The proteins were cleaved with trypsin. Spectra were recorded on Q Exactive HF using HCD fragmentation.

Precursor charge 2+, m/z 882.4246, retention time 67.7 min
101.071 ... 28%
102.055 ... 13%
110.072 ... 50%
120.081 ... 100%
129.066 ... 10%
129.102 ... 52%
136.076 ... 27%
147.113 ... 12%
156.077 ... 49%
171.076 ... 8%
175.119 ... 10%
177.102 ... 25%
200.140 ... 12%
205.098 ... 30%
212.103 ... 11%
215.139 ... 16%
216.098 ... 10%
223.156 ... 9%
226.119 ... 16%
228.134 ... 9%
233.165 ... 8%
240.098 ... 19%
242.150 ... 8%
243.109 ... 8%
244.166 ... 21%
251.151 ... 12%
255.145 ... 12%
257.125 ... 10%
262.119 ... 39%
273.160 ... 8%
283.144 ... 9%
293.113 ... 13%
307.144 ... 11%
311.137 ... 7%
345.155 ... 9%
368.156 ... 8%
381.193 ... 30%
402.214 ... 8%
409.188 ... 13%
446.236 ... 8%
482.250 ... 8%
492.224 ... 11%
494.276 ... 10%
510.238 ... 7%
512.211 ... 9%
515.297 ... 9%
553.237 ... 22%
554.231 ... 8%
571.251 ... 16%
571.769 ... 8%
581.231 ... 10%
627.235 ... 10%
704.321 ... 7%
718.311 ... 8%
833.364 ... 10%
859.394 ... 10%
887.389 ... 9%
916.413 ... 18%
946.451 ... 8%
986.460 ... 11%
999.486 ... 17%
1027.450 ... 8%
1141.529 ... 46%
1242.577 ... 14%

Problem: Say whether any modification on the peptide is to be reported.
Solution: No, none to report.

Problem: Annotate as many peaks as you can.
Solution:
imm. Q: 101.071
imm. H: 110.072
imm. F: 120.081
y1: 156.077
a2: 177.102
b2: 205.098
int. IT: 215.139
int. PQ: 226.119
int. QGG: 243.109
y2: 255.145
b3: 262.119
a4: 381.193
y3: 402.214
b4: 409.188
int. PQGGGD: 512.211
y4: 515.297
y8: 859.394
y9: 916.413
y10-NH3: 1027.450
y11: 1141.529
y12: 1242.577

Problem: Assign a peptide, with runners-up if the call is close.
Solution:
* GFGFITPQGGGDDLFVH (prob. 99%)